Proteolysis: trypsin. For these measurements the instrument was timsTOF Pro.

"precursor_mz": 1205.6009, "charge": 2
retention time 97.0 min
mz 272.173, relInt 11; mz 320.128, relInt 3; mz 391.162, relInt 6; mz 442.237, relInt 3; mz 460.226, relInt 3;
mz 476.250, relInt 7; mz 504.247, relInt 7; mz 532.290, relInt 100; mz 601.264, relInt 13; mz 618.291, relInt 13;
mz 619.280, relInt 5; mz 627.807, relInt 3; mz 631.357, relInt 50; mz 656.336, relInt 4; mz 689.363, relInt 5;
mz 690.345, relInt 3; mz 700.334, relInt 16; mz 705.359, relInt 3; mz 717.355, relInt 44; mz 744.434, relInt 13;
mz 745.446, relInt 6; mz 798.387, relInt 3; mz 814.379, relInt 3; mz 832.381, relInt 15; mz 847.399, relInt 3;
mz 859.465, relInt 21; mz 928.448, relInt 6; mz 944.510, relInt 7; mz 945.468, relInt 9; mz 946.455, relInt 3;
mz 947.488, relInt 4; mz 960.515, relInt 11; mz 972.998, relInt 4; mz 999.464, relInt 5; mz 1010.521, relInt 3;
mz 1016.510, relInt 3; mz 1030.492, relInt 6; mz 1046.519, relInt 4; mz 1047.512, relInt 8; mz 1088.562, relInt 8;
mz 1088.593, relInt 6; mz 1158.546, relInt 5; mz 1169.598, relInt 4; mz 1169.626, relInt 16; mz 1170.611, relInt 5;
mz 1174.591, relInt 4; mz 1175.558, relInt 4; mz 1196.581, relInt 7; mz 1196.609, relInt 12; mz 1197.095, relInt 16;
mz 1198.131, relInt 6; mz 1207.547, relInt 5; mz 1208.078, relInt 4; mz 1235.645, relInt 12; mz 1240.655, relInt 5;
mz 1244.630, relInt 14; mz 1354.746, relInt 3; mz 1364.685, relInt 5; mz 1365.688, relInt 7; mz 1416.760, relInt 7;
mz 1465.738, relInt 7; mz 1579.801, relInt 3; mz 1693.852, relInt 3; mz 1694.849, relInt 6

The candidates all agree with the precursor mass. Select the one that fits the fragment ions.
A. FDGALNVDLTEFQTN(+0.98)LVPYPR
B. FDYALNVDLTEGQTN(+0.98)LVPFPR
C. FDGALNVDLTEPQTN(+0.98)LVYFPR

Option: A; peptide: FDGALNVDLTEFQTN(+0.98)LVPYPR. Matched b and y ion counts: 21 for A, 2 for B and 15 for C.

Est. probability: 99%
Peak annotations:
* 272.173 = y2
* 320.128 = b3
* 391.162 = b4
* 476.250 = a5
* 504.247 = b5
* 532.290 = y4
* 601.264 = b6-17
* 618.291 = b6
* 631.357 = y5
* 689.363 = a7
* 700.334 = b7-17
* 717.355 = b7
* 744.434 = y6
* 814.379 = b8-18
* 832.381 = b8
* 859.465 = y7
* 928.448 = b9-17
* 945.468 = b9
* 960.515 = y8
* 1010.521 = y17^2+
* 1046.519 = b10
* 1088.562 = y9
* 1158.546 = b11-17
* 1175.558 = b11
* 1196.581 = prec-18^2+
* 1197.095 = prec-17^2+
* 1235.645 = y10
* 1364.685 = y11
* 1365.688 = y11 isotope
* 1465.738 = y12
* 1693.852 = y14
* 1694.849 = y14 isotope